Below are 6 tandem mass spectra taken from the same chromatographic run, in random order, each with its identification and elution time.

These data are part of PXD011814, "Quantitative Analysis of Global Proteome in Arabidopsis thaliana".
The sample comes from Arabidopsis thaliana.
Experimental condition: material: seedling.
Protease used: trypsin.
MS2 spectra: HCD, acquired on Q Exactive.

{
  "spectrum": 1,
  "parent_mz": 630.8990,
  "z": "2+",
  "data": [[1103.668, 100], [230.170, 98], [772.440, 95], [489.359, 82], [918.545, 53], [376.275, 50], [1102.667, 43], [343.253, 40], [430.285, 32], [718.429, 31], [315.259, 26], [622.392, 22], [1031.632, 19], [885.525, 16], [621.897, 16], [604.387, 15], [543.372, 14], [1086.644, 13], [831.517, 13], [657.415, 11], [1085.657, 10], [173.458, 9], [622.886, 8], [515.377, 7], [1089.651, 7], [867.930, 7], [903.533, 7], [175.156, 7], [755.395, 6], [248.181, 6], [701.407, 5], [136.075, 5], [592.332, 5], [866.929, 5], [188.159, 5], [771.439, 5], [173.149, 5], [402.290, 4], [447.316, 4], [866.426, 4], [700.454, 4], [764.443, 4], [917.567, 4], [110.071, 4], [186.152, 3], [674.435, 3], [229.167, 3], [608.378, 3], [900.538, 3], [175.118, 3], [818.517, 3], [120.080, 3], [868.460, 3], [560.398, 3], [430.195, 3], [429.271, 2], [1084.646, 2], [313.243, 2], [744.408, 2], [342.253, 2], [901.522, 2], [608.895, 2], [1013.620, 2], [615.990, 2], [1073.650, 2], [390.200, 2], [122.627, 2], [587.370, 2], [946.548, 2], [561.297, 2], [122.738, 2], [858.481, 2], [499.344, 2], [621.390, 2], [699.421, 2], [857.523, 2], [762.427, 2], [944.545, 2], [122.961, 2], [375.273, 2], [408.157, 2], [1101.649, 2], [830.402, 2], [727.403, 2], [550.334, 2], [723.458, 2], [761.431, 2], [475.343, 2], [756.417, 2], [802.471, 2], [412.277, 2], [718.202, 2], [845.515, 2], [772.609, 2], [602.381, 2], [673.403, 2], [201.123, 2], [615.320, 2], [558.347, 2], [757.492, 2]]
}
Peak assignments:
376.275,y1 +K(+229.16)
489.359,y2 +I
604.387,y3 +D
718.429,y4 +N
831.517,y5 +I
918.545,y6 +S
343.253,b1 +(+229.16)-L
430.285,b2 +S
543.372,b3 +I
657.415,b4 +N
772.440,b5 +D
885.525,b6 +I
701.407,y4-NH3
900.538,y6-H2O
901.522,y6-NH3
412.277,b2-H2O
315.259,a1
402.290,a2
515.377,a3
857.523,a6
621.897,parent-H2O++
622.392,parent-NH3++
201.123,int(SI)
430.195,int(SIND)
230.170,whole tag
ID: (+229.16)-LSINDIK(+229.16) (prob. 0.98)
Retention time: 26.4 min

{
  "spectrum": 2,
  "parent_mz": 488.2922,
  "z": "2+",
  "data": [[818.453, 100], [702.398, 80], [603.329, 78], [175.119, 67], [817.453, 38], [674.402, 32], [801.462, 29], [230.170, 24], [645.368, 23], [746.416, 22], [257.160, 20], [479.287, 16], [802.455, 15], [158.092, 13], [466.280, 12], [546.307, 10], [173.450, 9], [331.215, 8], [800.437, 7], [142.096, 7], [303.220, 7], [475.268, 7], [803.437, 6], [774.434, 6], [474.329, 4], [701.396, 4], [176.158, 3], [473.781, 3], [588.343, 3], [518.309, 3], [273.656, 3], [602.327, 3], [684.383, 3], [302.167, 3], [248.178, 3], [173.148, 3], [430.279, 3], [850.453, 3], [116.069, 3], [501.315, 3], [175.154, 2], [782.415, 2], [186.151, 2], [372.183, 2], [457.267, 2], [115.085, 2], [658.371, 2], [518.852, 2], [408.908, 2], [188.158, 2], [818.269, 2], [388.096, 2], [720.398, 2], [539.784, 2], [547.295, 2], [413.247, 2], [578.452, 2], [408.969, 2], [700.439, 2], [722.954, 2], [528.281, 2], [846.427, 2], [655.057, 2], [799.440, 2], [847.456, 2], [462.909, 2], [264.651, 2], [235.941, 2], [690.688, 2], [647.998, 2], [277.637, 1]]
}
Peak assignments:
175.119,y1 +R
430.279,y4 +GVV
501.315,y5 +A
588.343,y6 +S
645.368,y7 +G
331.215,b1 +(+229.16)-T
475.268,b3 +GS
546.307,b4 +A
603.329,b5 +G
702.398,b6 +V
801.462,b7 +V
158.092,y1-NH3
257.160,y2-NH3
413.247,y4-NH3
457.267,b3-H2O
684.383,b6-H2O
303.220,a1
518.309,a4
674.402,a6
479.287,parent-H2O++
230.170,whole tag
ID: (+229.16)-TGSAGVVR (prob. 0.99)
Retention time: 11.5 min

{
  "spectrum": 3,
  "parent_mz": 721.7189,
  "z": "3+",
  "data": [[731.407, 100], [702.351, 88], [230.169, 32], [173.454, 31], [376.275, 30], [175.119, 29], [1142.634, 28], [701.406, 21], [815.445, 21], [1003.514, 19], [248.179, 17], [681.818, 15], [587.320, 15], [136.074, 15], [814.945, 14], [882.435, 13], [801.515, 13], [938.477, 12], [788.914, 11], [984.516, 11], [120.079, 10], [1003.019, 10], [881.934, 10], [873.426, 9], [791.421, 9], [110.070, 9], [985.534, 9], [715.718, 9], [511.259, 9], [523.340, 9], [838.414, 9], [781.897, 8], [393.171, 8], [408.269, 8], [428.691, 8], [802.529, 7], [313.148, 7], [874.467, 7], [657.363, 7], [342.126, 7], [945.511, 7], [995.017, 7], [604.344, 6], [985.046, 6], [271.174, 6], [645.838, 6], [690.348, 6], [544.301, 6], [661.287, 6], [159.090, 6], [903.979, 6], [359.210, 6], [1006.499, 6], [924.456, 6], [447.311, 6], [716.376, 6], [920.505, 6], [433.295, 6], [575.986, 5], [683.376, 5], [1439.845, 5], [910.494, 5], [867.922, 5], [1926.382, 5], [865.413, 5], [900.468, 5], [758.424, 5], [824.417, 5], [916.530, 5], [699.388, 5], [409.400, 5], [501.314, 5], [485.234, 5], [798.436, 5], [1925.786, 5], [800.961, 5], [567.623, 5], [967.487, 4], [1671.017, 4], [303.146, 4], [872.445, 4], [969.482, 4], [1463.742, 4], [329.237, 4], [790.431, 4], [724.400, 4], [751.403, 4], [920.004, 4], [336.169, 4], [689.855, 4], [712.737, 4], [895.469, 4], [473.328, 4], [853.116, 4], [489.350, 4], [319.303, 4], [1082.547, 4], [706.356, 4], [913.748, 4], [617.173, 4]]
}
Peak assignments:
175.119,y1 +R
801.515,y7
1142.634,y10 +PED
731.407,y12++ +YR
788.914,y13++ +D
359.210,b1 +(+229.16)-E
587.320,b3 +LD
702.351,b4 +D
865.413,b5 +Y
511.259,b6++ +R
681.818,b9++ +PED
838.414,b12++ +ISL
881.934,b13++ +S
938.477,b14++ +L
995.017,b15++ +L
271.174,y2-NH3
873.426,b13-NH3++
715.718,parent-H2O+++
342.126,int(PED)
136.074,Imm-Y
230.169,whole tag
882.435,b13++ isotope
ID: (+229.16)-ELDDYRPEDISLSLLR (prob. 0.99)
Retention time: 31.9 min

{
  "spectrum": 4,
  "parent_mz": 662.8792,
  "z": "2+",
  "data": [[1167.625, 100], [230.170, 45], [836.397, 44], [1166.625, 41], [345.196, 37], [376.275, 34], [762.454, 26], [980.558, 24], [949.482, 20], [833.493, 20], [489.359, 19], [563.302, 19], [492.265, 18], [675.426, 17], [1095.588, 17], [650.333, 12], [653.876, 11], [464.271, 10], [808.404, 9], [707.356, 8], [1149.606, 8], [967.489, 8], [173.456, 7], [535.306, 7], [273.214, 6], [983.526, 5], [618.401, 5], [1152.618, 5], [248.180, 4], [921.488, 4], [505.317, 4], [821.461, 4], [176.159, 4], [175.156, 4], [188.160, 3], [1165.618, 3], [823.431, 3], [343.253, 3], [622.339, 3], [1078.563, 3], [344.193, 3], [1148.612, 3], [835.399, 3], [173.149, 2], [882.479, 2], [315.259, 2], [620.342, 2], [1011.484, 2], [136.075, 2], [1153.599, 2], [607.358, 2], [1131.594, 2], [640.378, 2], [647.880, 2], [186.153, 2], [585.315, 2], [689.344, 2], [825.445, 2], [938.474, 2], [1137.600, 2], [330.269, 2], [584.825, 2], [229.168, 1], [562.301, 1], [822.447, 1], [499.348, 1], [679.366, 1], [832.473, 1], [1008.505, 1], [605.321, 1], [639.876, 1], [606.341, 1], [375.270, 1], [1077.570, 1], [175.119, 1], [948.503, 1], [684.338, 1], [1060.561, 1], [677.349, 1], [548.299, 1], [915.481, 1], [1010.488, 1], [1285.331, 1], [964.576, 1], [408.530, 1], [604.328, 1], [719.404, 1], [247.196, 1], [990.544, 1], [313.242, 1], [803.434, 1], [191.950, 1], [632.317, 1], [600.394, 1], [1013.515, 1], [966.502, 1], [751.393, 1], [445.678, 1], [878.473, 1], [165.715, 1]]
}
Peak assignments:
376.275,y1 +K(+229.16)
489.359,y2 +I
618.401,y3 +E
675.426,y4 +G
762.454,y5 +S
833.493,y6 +A
980.558,y7 +F
345.196,b1 +(+229.16)-D
492.265,b2 +F
563.302,b3 +A
650.333,b4 +S
707.356,b5 +G
836.397,b6 +E
949.482,b7 +I
600.394,y3-H2O
632.317,b4-H2O
689.344,b5-H2O
464.271,a2
535.306,a3
622.339,a4
808.404,a6
921.488,a7
653.876,parent-H2O++
230.170,whole tag
ID: (+229.16)-DFASGEIK(+229.16) (prob. 0.99)
Probable second peptide in the scan: (+229.16)-ITYVDEK(+229.16), 2+, precursor 663.39. Ions: y2 505.317, y3 620.342, b5 821.461, y5 882.479, y6 983.526
Retention time: 21.9 min

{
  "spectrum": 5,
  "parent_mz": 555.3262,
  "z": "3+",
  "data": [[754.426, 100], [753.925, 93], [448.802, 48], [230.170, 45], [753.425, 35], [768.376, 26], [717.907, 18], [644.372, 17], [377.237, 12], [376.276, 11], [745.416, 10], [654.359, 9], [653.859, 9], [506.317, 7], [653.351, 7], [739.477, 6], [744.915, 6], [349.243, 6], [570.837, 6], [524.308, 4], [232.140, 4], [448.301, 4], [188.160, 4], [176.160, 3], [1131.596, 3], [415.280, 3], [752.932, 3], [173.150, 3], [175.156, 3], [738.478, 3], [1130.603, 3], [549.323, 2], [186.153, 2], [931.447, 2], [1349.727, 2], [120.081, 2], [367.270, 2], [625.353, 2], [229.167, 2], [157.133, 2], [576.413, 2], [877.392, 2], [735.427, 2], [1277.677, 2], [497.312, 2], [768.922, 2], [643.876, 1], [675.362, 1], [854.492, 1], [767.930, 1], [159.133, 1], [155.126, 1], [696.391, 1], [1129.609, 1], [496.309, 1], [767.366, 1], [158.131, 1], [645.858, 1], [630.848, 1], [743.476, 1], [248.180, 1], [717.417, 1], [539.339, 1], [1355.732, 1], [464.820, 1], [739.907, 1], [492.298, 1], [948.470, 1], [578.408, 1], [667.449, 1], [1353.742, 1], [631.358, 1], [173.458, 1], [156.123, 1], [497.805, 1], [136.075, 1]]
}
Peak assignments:
376.276,y1 +K(+229.16)
367.270,y2++ +K(+229.16)
448.802,y3++ +Y
506.317,y4++ +D
570.837,y5++ +E
644.372,y6++ +F
377.237,b1 +(+229.16)-F
524.308,b2 +F
653.351,b3 +E
768.376,b4 +D
931.447,b5 +Y
497.312,y4-H2O++
497.805,y4-NH3++
349.243,a1
496.309,a2
625.353,a3
549.323,parent-H2O+++
120.081,Imm-F
136.075,Imm-Y
230.170,whole tag
ID: (+229.16)-FFEDYK(+229.16)K(+229.16) (prob. 0.99)
Retention time: 25.1 min

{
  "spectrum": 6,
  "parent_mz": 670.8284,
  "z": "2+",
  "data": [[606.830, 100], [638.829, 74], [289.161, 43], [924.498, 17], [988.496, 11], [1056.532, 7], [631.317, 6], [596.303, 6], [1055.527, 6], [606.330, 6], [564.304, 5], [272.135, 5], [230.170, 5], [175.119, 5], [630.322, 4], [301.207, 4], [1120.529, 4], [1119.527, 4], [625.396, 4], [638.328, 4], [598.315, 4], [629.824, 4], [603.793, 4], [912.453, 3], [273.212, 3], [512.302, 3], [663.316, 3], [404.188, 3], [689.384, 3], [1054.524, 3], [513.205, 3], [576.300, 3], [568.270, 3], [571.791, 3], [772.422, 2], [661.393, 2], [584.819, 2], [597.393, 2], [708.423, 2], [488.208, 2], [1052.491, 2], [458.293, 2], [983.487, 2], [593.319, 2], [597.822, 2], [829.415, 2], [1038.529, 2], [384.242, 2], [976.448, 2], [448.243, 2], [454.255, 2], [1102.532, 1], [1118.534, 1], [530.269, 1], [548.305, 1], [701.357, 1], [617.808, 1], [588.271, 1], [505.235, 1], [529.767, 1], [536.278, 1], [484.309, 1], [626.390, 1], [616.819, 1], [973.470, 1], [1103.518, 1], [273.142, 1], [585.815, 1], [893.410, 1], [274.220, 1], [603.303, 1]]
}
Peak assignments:
175.119,y1 +R
289.161,y2 +N
404.188,y3 +D
505.235,y4 +T
893.410,y7 +QLM(+15.99)
301.207,b1 +(+229.16)-A
448.243,b2 +M(+15.99)
576.300,b3 +Q
689.384,b4 +L
1052.491,b7 +M(+15.99)TD
272.135,y2-NH3
488.208,y4-NH3
588.271,y5-CH4SO
701.357,y6-CH4SO
829.415,y7-CH4SO
976.448,y8-CH4SO
384.242,b2-CH4SO
512.302,b3-CH4SO
772.422,b5-CH4SO
988.496,b7-CH4SO
1102.532,b8-CH4SO
273.212,a1
548.305,a3
661.393,a4
638.829,parent-CH4SO++
230.170,whole tag
ID: (+229.16)-AM(+15.99)QLM(+15.99)TDNR (prob. 0.99)
Retention time: 12.4 min